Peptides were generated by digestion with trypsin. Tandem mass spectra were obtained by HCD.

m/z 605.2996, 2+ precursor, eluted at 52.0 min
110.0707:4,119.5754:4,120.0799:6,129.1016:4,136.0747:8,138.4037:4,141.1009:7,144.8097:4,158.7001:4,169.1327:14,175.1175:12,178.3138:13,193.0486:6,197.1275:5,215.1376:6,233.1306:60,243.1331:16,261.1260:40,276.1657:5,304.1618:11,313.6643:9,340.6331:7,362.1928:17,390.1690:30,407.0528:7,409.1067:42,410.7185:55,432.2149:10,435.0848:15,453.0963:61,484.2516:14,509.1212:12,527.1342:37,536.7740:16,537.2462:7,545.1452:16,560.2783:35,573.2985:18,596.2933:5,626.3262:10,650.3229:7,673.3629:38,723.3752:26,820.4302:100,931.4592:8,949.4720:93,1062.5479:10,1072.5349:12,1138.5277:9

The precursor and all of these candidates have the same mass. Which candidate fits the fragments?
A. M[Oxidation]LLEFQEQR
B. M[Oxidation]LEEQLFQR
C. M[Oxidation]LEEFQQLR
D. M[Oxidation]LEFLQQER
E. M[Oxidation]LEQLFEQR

M[Oxidation]LEFLQQER, candidate D. Count the b and y ions that match: 7 for A, 7 for B, 7 for C, 12 for D and 8 for E.

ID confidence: 99%
Labelled peaks:
m/z 175.1175: y(1)
m/z 304.1618: y(2)
m/z 432.2149: y(3)
m/z 560.2783: y(4)
m/z 673.3629: y(5)
m/z 820.4302: y(6)
m/z 410.7185: y(6)++
m/z 949.4720: y(7)
m/z 1062.5479: y(8)
m/z 261.1260: b(2)
m/z 390.1690: b(3)
m/z 650.3229: b(5)
m/z 931.4592: y(7)-H2O
m/z 197.1275: b(2)-CH4SO
m/z 233.1306: a(2)
m/z 573.2985: precursor-CH4SO++
m/z 596.2933: precursor-H2O++
m/z 215.1376: int LE-CO
m/z 243.1331: int LE
m/z 120.0799: Imm-F